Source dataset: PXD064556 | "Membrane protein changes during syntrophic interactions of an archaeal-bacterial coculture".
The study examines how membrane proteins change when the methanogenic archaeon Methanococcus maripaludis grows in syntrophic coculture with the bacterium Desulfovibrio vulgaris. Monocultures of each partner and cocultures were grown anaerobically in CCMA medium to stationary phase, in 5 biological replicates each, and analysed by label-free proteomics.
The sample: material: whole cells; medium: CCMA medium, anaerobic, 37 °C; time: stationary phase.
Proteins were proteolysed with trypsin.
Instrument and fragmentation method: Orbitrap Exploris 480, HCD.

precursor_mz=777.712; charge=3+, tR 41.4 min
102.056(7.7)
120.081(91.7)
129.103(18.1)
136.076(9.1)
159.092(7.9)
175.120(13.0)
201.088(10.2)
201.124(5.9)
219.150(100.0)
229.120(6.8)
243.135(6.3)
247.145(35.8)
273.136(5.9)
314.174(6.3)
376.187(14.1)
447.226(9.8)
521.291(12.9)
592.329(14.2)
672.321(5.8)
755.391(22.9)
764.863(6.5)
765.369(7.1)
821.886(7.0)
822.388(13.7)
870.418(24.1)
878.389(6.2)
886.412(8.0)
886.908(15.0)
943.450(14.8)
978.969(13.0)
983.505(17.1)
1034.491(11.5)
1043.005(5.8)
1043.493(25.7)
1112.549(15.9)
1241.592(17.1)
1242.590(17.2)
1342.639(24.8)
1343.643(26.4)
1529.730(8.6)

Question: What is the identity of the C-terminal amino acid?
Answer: Arginine [R].

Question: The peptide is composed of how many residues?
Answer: Residue count: 19.

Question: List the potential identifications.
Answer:
1. FVEALENWTEELDYASMKR (99%)

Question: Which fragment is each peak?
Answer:
y1+ +R 175.120
y4+ +SMK 521.291
y5+ +A 592.329
y6+ +Y 755.391
y7+ +D 870.418
y8+ +L 983.505
y9+ +E 1112.549
y10+ +E 1241.592
y11+ +T 1342.639
y12++ +W 764.863
y13++ +N 821.886
y14++ +E 886.412
b2+ +FV 247.145
b3+ +E 376.187
b4+ +A 447.226
a2+ 219.150
internal-EA 201.088
internal-VE-CO 201.124
internal-VE 229.120
internal-LE 243.135
internal-EAL 314.174
E immonium 102.056
F immonium 120.081
Y immonium 136.076
W immonium 159.092
y12++ M+1 765.369
y13++ M+1 822.388
y14++ M+1 886.908
y10+ M+1 1242.590
y11+ M+1 1343.643

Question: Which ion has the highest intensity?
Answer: The signal at m/z 219.150 corresponds to a2+, namely the first 2 residues (FV), charge 1+, minus CO.